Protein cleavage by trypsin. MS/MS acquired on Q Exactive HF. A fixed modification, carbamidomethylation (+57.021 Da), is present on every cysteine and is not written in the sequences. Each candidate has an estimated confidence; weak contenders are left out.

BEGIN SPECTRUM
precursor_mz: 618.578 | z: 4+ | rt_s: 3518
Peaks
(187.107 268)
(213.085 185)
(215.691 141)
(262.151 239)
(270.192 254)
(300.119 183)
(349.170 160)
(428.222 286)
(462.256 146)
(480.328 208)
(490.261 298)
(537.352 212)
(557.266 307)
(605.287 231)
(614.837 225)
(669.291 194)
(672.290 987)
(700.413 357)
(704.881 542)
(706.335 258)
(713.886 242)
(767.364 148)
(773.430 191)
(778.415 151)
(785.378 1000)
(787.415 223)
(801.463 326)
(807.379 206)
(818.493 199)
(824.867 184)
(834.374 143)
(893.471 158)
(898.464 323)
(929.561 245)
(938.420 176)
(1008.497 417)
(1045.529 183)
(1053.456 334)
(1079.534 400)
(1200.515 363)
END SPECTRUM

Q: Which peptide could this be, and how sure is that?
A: RLPIGYTKPDSPTFIIDESGHK (firm)

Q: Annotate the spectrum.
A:
785.378,y7
672.290,y6
704.881,b13-H2O++
700.413,b6
801.463,b7
898.464,y8
557.266,y5
428.222,y4
270.192,b2
929.561,b8
713.886,b13++
614.837,b11++
787.415,b14++
537.352,b5
480.328,b4
213.085,int(PD)
1045.529,y9
300.119,int(PDS)
778.415,b14-H2O++
767.364,y7-H2O

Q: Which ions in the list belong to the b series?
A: b2, b4, b5, b6, b7, b8, b11, b13 and b14.

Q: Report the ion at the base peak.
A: At m/z 785.378 the ion is y7, which denotes the last 7 residues (IDESGHK), charge 1+.

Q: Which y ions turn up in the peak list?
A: y4, y5, y6, y7, y8 and y9.

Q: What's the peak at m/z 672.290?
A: It is y6 at m/z 672.290: the last 6 residues (DESGHK), charge 1+.